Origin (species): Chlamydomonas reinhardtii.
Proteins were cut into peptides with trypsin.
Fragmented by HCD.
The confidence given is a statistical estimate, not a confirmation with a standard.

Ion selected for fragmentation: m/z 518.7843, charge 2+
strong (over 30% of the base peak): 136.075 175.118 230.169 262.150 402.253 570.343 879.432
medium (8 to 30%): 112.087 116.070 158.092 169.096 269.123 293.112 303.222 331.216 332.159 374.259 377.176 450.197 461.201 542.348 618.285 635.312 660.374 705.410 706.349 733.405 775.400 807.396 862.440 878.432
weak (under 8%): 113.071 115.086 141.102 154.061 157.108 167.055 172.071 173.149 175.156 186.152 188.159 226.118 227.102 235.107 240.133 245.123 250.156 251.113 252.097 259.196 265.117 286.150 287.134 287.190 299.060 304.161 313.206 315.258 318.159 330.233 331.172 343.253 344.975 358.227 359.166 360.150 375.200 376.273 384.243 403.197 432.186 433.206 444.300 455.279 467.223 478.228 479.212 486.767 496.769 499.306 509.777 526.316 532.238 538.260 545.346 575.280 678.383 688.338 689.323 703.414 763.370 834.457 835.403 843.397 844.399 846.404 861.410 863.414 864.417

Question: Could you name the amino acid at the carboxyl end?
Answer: R (arginine).

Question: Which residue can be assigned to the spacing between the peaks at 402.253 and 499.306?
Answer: gap=97.053; residue=proline (P); residue mass=97.053

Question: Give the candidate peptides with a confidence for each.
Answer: (+229.16)-TAPAYER [almost certain]

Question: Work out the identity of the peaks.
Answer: 112.087 = immonium R-NH3, 136.075 = immonium Y, 141.102 = internal AP-CO, 157.108 = y1-H2O, 158.092 = y1-NH3, 169.096 = internal AP, 175.118 = y1, 230.169 = intact tag, 235.107 = internal AY, 240.133 = internal APA, 265.117 = internal YE-CO, 286.150 = y2-H2O, 287.134 = y2-NH3, 293.112 = internal YE, 303.222 = a1, 304.161 = y2, 318.159 = y5++, 331.216 = b1, 332.159 = internal PAY, 374.259 = a2, 384.243 = b2-H2O, 402.253 = b2, 403.197 = internal APAY, 450.197 = y3-NH3, 461.201 = internal PAYE, 467.223 = y3, 499.306 = b3, 509.777 = p-H2O++, 538.260 = y4, 542.348 = a4, 570.343 = b4, 618.285 = y5-NH3, 635.312 = y5, 688.338 = y6-H2O, 689.323 = y6-NH3, 705.410 = a5, 706.349 = y6, 733.405 = b5, 834.457 = a6, 862.440 = b6

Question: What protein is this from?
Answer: Uncharacterized protein (CHLRE_06g278194v5, A8J907), residues 293 to 299.

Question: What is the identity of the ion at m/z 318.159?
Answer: The peak at m/z 318.159 is y5++: the last 5 residues (PAYER), charge 2+.

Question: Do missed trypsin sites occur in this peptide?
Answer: Zero.